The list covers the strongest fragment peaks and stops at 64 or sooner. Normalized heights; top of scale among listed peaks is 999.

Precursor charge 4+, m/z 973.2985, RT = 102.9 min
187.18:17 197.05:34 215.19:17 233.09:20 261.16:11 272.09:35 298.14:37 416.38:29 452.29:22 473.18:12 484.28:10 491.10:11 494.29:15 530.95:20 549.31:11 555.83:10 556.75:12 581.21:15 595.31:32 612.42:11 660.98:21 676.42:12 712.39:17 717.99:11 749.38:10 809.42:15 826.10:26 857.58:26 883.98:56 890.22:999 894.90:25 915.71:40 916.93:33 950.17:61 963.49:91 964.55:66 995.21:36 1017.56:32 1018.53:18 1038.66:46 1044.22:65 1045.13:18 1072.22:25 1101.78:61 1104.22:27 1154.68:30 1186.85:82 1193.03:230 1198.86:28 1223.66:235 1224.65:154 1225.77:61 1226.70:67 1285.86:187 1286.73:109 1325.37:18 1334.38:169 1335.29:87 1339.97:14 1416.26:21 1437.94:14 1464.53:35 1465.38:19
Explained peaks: 272.09 is y2 +PR; 595.31 is y5 +PPE; 298.14 is y5^2+; 1017.56 is y9; 950.17 is y17^2+; 1044.22 is y19^2+ +TS; 1101.78 is y20^2+ +D; 1186.85 is y22^2+ +GL; 1285.86 is y24^2+ +PT; 857.58 is y24^3+; 1334.38 is y25^2+ +P; 890.22 is y25^3+; 1464.53 is y27^2+ +PY; 452.29 is b4; 963.49 is b9; 1223.66 is b11 +PY; 660.98 is b12^2+ +P; 1226.70 is y11-NH3; 964.55 is b9 isotope; 1018.53 is y9 isotope; 1224.65 is b11 isotope
Peptide: KPLLPSLTLPYPPTGLDTSPGESERLIPVILPPEPR (very likely, 90%)
Modified residues: none
Elemental formula: C180H293N43O52
Matched intensity: 66%
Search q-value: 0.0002
Protein's organism: Mus musculus
Precursor neutral mass: 3889.165 Da

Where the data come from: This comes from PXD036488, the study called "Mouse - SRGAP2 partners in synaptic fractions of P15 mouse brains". Taxon: Mus musculus. Digestion of the proteins employed trypsin. Acquisition details: instrument Orbitrap Fusion, fragmentation HCD. Fragment masses are of low resolution, good to about 0.5 m/z.